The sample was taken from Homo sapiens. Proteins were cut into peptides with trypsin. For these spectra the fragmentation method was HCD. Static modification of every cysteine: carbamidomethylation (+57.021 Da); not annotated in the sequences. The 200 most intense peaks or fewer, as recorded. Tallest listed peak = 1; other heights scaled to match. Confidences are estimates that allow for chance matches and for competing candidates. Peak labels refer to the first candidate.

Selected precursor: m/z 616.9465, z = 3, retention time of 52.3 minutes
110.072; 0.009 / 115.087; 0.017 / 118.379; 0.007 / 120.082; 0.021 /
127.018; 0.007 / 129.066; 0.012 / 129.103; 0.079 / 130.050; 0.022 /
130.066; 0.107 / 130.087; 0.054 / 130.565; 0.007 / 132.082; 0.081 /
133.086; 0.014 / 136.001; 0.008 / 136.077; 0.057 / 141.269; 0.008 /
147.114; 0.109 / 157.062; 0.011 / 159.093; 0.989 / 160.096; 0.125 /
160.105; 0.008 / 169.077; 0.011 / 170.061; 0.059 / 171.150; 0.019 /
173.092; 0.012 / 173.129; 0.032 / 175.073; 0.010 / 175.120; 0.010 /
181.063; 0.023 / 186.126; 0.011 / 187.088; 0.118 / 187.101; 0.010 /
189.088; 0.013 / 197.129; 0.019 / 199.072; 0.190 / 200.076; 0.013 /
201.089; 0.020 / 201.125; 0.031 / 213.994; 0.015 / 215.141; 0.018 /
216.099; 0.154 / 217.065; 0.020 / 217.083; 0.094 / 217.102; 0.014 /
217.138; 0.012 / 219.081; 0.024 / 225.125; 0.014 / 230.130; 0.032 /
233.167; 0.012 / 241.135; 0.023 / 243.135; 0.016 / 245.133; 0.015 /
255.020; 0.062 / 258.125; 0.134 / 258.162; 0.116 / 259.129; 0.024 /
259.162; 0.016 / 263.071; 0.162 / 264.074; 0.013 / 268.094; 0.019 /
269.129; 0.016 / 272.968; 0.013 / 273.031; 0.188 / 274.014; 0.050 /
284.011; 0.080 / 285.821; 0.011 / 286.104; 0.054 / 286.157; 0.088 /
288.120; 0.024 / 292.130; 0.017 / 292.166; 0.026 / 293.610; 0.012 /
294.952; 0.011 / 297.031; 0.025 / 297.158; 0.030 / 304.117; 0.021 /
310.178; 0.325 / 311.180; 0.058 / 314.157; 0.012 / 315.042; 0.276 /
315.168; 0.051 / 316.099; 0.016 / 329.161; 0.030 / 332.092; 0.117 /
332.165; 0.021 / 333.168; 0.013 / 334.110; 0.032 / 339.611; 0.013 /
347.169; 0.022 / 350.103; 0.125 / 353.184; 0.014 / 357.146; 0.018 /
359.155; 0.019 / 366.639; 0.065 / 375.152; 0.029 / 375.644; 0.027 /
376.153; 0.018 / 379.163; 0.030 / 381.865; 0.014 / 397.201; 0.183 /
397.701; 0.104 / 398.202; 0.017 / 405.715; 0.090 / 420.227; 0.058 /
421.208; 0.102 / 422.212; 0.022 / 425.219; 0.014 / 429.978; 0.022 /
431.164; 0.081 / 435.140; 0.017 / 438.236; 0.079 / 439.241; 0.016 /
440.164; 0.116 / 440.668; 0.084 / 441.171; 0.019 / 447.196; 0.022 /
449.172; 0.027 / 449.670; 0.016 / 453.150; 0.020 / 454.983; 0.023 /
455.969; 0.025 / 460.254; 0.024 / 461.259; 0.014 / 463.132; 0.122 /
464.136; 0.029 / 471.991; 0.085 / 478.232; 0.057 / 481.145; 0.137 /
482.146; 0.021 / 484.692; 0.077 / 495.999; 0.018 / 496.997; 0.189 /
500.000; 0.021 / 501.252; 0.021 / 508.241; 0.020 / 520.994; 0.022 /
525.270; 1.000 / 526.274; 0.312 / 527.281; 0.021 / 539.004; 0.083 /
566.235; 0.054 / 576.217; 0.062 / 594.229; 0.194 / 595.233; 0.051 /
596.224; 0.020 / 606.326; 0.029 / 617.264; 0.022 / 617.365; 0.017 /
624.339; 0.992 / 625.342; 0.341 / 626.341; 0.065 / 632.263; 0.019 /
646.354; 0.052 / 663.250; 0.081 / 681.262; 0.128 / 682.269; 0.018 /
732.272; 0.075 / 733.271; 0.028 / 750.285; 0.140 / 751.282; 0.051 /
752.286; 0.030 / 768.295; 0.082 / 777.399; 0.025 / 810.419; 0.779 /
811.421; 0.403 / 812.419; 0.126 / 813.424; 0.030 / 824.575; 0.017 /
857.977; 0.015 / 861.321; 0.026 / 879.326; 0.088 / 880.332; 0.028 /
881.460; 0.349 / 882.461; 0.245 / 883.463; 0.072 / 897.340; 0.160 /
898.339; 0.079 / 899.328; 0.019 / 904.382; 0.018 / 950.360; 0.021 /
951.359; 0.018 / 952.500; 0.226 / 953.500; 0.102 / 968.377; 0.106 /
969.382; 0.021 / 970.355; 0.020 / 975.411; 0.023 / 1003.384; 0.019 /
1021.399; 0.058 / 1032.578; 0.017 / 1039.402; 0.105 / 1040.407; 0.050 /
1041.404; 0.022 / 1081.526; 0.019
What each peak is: 129.10 = y1-H2O | 130.09 = y1-NH3 | 136.08 = immonium Y | 147.11 = y1 | 157.06 = SS-H2O internal | 159.09 = immonium W | 160.10 = immonium W isotope | 173.09 = EA-CO internal | 173.13 = LS-CO internal | 175.07 = SS internal | 189.09 = SE-CO internal | 199.07 = b2-CH4SO | 200.08 = b2-CH4SO isotope | 201.09 = EA internal | 201.13 = LS internal | 216.10 = SQ internal | 217.08 = SE internal | 217.10 = SQ internal isotope | 217.14 = ML-CO internal | 219.08 = SM internal | 230.13 = AW-CO internal | 245.13 = ML internal | 258.13 = AW internal | 258.16 = WV-CO internal | 259.13 = AW internal isotope | 259.16 = WV-CO internal isotope | 263.07 = b2 | 264.07 = b2 isotope | 286.10 = b3-CH4SO | 286.16 = WV internal | 288.12 = SEA internal | 292.13 = QY internal | 292.17 = y2-H2O | 297.16 = VSQ-H2O internal | 304.12 = SSE internal | 310.18 = y2 | 311.18 = y2 isotope | 314.16 = SML-H2O internal | 315.17 = VSQ internal | 316.10 = DSM-H2O internal | 329.16 = AAW internal | 332.09 = b3-H2O | 332.17 = SML internal | 334.11 = DSM internal | 350.10 = b3 | 375.15 = SSEA internal | 379.16 = SQY internal | 397.20 = y6-NH3²⁺ | 397.70 = y6-NH3²⁺ isotope | 398.20 = y6-NH3²⁺ 2nd isotope | 405.72 = y6²⁺ | 420.23 = y3-H2O | 421.21 = y3-NH3 | 422.21 = y3-NH3 isotope | 438.24 = y3 | 439.24 = y3 isotope | 447.20 = DSML internal | 453.15 = a4 | 463.13 = b4-H2O | 464.14 = b4-H2O isotope | 478.23 = VSQY internal | 481.15 = b4 | 482.15 = b4 isotope | 501.25 = WVSQ internal | 508.24 = y4-NH3 | 525.27 = y4 | 526.27 = y4 isotope | 527.28 = y4 2nd isotope | 566.24 = a5 | 576.22 = b5-H2O | 594.23 = b5 | 595.23 = b5 isotope | 606.33 = y5-H2O | 617.26 = b6-CH4SO | 624.34 = y5 | 625.34 = y5 isotope | 626.34 = y5 2nd isotope | 663.25 = b6-H2O | 681.26 = b6 | 682.27 = b6 isotope | 750.29 = b7-H2O | 751.28 = b7-H2O isotope | 752.29 = b7-H2O 2nd isotope | 768.30 = b7 | 810.42 = y6 | 811.42 = y6 isotope | 812.42 = y6 2nd isotope | 813.42 = y6 3rd isotope | 879.33 = b8-H2O | 880.33 = b8-H2O isotope | 881.46 = y7 | 882.46 = y7 isotope | 883.46 = y7 2nd isotope | 897.34 = b8 | 898.34 = b8 isotope | 904.38 = b9-CH4SO | 950.36 = b9-H2O | 951.36 = b9-H2O isotope | 952.50 = y8 | 953.50 = y8 isotope | 968.38 = b9 | 969.38 = b9 isotope | 975.41 = b10-CH4SO | 1021.40 = b10-H2O
Interpretation: M[Oxidation]DSMLSSEAAWVSQYK
Estimated confidence: 99%
Not ruled out: none found
PTMs: oxidation on M1
Formula: C79H121N19O28S2
Cleavages seen: 14 of 15
Taxon: Homo sapiens
Residues whose order the peaks leave open: M1-D2